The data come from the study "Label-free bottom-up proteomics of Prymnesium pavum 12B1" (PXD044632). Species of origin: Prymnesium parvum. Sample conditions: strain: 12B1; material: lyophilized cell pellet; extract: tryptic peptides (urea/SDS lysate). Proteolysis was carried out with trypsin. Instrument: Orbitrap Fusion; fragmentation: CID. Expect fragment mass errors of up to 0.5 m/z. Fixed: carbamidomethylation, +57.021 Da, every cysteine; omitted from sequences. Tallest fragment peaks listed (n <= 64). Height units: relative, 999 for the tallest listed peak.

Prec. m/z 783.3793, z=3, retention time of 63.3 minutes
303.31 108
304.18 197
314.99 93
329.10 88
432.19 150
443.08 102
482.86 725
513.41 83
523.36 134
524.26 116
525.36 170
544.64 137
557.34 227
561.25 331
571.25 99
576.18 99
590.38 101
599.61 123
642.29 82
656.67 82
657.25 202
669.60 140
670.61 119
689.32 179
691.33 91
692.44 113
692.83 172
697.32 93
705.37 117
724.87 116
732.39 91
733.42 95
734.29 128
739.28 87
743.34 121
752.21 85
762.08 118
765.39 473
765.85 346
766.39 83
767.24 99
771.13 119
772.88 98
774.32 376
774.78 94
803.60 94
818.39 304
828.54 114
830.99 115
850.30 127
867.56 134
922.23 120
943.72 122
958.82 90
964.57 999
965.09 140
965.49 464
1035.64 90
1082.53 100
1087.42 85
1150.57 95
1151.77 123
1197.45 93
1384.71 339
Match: GAVEAEGEAGAGGAADAPPPAEAAAIK
Confidence: 90%
Backbone bonds with an ion: 6 of 26; Observed mass: 2347.116 Da
Annotation: y10 = 964.57; y10++ = 482.86; b17 = 1384.71; b6 = 557.34; b16++ = 657.25; b17++ = 692.83; b23-H2O++ = 965.09; y9 = 867.56; b8 = 743.34; y12 = 1150.57; y19++ = 803.60; b18-H2O++ = 732.39; y11 = 1035.64